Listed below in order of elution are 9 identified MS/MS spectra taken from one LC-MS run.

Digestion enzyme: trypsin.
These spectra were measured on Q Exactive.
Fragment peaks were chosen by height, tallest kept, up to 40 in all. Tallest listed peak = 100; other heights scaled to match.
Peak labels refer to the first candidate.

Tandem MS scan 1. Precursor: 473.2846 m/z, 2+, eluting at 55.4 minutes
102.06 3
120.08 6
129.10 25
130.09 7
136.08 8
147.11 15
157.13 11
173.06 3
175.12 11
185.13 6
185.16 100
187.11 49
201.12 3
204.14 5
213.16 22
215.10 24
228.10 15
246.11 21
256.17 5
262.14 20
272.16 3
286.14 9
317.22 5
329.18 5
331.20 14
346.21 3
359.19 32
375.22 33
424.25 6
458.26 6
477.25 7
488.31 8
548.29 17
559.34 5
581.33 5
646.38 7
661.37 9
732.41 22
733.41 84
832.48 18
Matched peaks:
147.11 → y1
262.14 → y2
375.22 → y3
488.31 → y4
559.34 → y5
646.38 → y6
733.41 → y7
832.48 → y8
213.16 → b2
458.26 → b5
129.10 → y1-H2O
130.09 → y1-NH3
185.16 → a2
157.13 → internal AI-CO
185.13 → internal AI
187.11 → internal VS
228.10 → internal SSA-H2O
246.11 → internal SSA
272.16 → internal SAI
359.19 → internal SSAI
Top hit: IVSSAIIDK
Chance of being right: 99%
Elemental formula: C42H76N10O14; Order taken from the database: none

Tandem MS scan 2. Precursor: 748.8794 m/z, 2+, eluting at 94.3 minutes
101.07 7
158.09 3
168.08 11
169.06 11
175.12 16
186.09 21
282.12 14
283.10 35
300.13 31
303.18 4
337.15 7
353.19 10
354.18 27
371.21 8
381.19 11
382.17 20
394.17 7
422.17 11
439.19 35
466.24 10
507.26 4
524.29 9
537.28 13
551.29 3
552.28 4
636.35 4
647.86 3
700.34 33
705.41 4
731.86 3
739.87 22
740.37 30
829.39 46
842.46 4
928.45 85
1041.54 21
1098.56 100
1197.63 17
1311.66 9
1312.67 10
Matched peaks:
175.12 → y1
303.18 → y2
466.24 → y3
537.28 → y4
700.34 → y5
829.39 → y6
928.45 → y7
1041.54 → y8
1098.56 → y9
1197.63 → y10
1311.66 → y11
186.09 → b2
300.13 → b3
168.08 → b2-H2O
169.06 → b2-NH3
282.12 → b3-H2O
283.10 → b3-NH3
381.19 → b4-H2O
382.17 → b4-NH3
439.19 → b5-NH3
551.29 → b6-H2O
552.28 → b6-NH3
101.07 → a1
158.09 → a2
739.87 → parent-H2O 2+
740.37 → parent-H2O 2+ isotope
1312.67 → y11 isotope
Top hit: QGNVGIVEYAYQR
Chance of being right: 99%
Elemental formula: C66H101N19O21; Order taken from the database: Q1-G2

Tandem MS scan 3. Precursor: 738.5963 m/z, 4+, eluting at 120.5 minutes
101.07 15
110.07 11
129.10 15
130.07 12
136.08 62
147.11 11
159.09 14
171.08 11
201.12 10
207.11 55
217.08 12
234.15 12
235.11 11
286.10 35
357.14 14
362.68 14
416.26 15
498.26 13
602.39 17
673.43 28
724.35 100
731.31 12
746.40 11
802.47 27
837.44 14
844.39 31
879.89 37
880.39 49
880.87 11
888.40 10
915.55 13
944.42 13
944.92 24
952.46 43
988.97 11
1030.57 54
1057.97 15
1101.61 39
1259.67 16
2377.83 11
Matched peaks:
147.11 → y1
234.15 → y2
498.26 → y4
724.35 → y6
362.68 → y6 2+
837.44 → y7
952.46 → y8
235.11 → b2
731.31 → b7
844.39 → b8
879.89 → b16 2+
1057.97 → b19 2+
129.10 → y1-H2O
159.09 → y3-H2O 2+
207.11 → a2
101.07 → Imm-Q
110.07 → Imm-H
136.08 → Imm-Y
880.39 → b16 2+ isotope
Top hit: AYGSTNHLPSAHTC[Carbamidomethyl]FNQLDLPEYTSK
Chance of being right: 90%
Elemental formula: C129H191N35O43S; Order taken from the database: A1-Y2, G3-H7, P9-N16, Q17-L18, P21-E22, Y23-T24

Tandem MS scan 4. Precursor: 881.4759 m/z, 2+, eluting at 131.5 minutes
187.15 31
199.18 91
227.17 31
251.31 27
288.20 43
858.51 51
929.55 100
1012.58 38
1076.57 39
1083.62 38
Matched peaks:
288.20 → y2
858.51 → y8
929.55 → y9
1076.57 → y10
227.17 → b2
1012.58 → y10-CH4SO
1083.62 → y11-CH4SO
199.18 → a2
Top hit: LISEATAM[Oxidation]AGTGLIELR
Chance of being right: 90%
Elemental formula: C75H132N20O26S; Order taken from the database: S3-A7, G10-E15, L16-R17

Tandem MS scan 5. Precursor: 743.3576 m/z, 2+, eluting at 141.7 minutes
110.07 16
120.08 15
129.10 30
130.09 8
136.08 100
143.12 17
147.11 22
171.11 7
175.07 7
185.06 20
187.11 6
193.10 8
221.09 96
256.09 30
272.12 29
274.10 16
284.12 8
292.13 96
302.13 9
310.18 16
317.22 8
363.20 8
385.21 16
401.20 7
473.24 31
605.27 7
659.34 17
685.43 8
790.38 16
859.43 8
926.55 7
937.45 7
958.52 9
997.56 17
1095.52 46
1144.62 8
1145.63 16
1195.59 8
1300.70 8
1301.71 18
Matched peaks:
147.11 → y1
310.18 → y2
473.24 → y3
659.34 → y5
790.38 → y6
937.45 → y7
1095.52 → y9
221.09 → b2
292.13 → b3
129.10 → y1-H2O
130.09 → y1-NH3
193.10 → a2
143.12 → internal AV-CO
171.11 → internal AV
187.11 → internal SV
120.08 → Imm-F
136.08 → Imm-Y
Top hit: YGAVGTFMSVYYK
Chance of being right: 99%
Elemental formula: C71H100N14O19S; Order taken from the database: Y1-G2, G5-T6, S9-V10

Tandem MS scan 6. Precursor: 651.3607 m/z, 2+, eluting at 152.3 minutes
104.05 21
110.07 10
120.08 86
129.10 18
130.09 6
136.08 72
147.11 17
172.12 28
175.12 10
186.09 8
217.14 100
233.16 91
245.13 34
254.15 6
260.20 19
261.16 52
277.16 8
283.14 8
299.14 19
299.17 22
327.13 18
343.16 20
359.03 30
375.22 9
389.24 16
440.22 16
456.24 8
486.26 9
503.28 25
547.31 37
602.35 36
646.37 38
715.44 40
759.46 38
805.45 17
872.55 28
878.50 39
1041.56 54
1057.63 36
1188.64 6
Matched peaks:
147.11 → y1
260.20 → y2
375.22 → y3
503.28 → y4
602.35 → y5
715.44 → y6
878.50 → y7
1041.56 → y8
1188.64 → y9
261.16 → b2
129.10 → y1-H2O
130.09 → y1-NH3
486.26 → y4-NH3
233.16 → a2
277.16 → internal YL
299.14 → internal YY-CO
327.13 → internal YY
343.16 → internal VQD
440.22 → internal YYL
456.24 → internal LVQD
120.08 → Imm-F
136.08 → Imm-Y
Top hit: IFYYLVQDLK
Chance of being right: 99%
Elemental formula: C65H96N12O16; Order taken from the database: none

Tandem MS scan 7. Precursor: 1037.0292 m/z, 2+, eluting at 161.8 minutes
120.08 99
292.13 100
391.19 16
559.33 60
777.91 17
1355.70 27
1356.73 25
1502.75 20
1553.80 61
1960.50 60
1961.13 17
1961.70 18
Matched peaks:
559.33 → y5
1355.70 → y12
1553.80 → y14
292.13 → b3
391.19 → b4
120.08 → Imm-F
Top hit: SGFVEPTPIQSQGWPMALK
Chance of being right: 90%
Elemental formula: C95H145N23O27S; Order taken from the database: S1-F3, P6-T7, P8-W14, P15-K19

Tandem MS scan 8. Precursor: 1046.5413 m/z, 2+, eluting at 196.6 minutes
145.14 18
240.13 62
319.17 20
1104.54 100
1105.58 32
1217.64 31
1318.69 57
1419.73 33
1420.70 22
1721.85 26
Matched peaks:
319.17 → y3
1104.54 → y10
1217.64 → y11
1318.69 → y12
1419.73 → y13
1721.85 → y17
240.13 → b3-H2O
Top hit: ASVLSSGATTLGSSFFFLGSR
Chance of being right: 90%
Elemental formula: C94H146N24O30; Order taken from the database: A1-L4, S5-A8, G12-L18, G19-R21

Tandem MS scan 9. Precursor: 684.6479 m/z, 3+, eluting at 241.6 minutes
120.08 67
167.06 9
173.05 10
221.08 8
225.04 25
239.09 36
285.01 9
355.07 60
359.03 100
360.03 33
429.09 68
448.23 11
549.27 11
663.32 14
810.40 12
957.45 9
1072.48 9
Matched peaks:
448.23 → y3
549.27 → y4
663.32 → y5
810.40 → y6
957.45 → y7
1072.48 → y8
173.05 → b2
120.08 → Imm-F
Top hit: GDSPMEHILDFFNTWSR
Chance of being right: 90%
Elemental formula: C92H130N24O28S; Order taken from the database: G1-D2, S3-L9, W15-R17